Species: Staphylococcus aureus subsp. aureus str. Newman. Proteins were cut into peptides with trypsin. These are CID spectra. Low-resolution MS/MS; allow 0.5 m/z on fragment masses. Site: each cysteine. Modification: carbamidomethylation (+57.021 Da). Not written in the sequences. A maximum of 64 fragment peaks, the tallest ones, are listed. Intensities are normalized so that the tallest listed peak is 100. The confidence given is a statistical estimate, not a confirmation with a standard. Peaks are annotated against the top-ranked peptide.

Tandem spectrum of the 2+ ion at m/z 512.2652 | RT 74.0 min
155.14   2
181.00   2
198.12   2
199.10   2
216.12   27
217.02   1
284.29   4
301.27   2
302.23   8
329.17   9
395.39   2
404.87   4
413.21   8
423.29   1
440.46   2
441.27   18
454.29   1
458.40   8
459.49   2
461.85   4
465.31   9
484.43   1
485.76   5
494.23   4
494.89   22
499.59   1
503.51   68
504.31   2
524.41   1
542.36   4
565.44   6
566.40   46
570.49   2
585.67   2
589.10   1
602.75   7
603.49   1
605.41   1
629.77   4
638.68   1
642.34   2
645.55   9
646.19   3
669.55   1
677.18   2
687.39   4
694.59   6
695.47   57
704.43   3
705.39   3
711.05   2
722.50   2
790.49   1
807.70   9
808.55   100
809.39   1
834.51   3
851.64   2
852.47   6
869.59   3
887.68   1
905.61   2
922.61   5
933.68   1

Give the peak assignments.
216.12 = b2 | 284.29 = y2-H2O | 302.23 = y2 | 329.17 = b3 | 404.87 = y6 2+ | 441.27 = b4-NH3 | 458.40 = b4 | 459.49 = b4 iso1 | 461.85 = y7 2+ | 465.31 = y3 | 503.51 = precursor-H2O 2+ | 542.36 = b5-NH3 | 566.40 = y4 | 695.47 = y5 | 704.43 = b6-H2O | 808.55 = y6 | 809.39 = y6 iso1 | 852.47 = b7-NH3 | 869.59 = b7 | 905.61 = y7-NH3 | 922.61 = y7

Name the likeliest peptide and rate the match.
TNLETYFK[Label:13C(6)15N(2)], probability 0.99

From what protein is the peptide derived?
Thioredoxin (NCTC8317_01881, A0AB74Q5Q8), residues 2 to 9 (other genes whose proteins hold it: 5).

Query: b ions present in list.
b2, b3, b4 and b7.